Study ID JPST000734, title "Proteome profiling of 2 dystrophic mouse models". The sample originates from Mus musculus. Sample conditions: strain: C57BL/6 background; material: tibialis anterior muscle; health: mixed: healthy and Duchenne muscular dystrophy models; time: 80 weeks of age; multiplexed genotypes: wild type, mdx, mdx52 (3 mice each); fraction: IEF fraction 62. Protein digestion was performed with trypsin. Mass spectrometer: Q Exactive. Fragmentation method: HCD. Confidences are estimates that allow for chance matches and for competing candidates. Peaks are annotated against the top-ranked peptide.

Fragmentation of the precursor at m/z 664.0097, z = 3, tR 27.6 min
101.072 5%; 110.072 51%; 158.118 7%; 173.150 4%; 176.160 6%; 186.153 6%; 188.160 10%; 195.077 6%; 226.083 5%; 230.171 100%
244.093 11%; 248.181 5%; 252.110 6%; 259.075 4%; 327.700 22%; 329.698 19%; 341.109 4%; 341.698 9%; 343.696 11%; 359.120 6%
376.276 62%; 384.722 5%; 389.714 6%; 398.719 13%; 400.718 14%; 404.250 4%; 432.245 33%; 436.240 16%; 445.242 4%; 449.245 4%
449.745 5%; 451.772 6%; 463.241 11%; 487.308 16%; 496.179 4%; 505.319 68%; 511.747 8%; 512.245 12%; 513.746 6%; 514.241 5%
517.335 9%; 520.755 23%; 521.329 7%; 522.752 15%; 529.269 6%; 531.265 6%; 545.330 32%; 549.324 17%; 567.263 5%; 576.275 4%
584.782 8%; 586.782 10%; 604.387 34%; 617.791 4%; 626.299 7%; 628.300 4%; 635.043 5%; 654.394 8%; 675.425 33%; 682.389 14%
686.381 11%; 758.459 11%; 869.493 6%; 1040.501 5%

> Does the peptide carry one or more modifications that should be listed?
Yes, modified as follows: a TMT 6/10/11-plex tag on the N-terminus, oxidation on W1, oxidation on M8 and a TMT 6/10/11-plex tag on K12.

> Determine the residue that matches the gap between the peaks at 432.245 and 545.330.
Spacing 113.085 -> leucine or isoleucine (L/I), residue mass 113.084.

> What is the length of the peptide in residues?
12 residues in total.

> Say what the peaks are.
376.276 [y(1)+]; 505.319 [y(2)+]; 604.387 [y(3)+]; 675.425 [y(4)+]; 432.245 [b(1)+]; 545.330 [b(2)+]; 682.389 [b(3)+]; 341.698 [b(3)++]; 398.719 [b(4)++]; 463.241 [b(5)++]; 1040.501 [b(6)+]; 520.755 [b(6)++]; 584.782 [b(7)++]; 487.308 [y(2)-H2O+]; 758.459 [y(5)-CH4SO+]; 389.714 [b(4)-H2O++]; 511.747 [b(6)-H2O++]; 512.245 [b(6)-NH3++]; 576.275 [b(7)-NH3++]; 404.250 [a(1)+]; 517.335 [a(2)+]; 654.394 [a(3)+]; 226.083 [internal-NE-H2O]; 244.093 [internal-NE]; 252.110 [internal-HN]; 341.109 [internal-NED-H2O]; 359.120 [internal-NED]; 496.179 [internal-HNED]; 101.072 [imm. Q]; 110.072 [imm. H]; 230.171 [cleaved tag]

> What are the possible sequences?
[TMT6plex]-W[Oxidation]LHNEDQM[Oxidation]AVEK[TMT6plex]
Assignment confidence: probable, 90%

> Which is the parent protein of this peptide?
Transaldolase (Taldo1, Q93092), residues 296 to 307.

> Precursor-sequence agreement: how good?
Taking 664.0083 as the calculated m/z, the error equals +2.1 ppm.

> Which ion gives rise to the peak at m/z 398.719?
m/z 398.719 represents b(4)++, namely the first 4 residues (WLHN), charge 2+.

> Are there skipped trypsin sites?
No missed sites.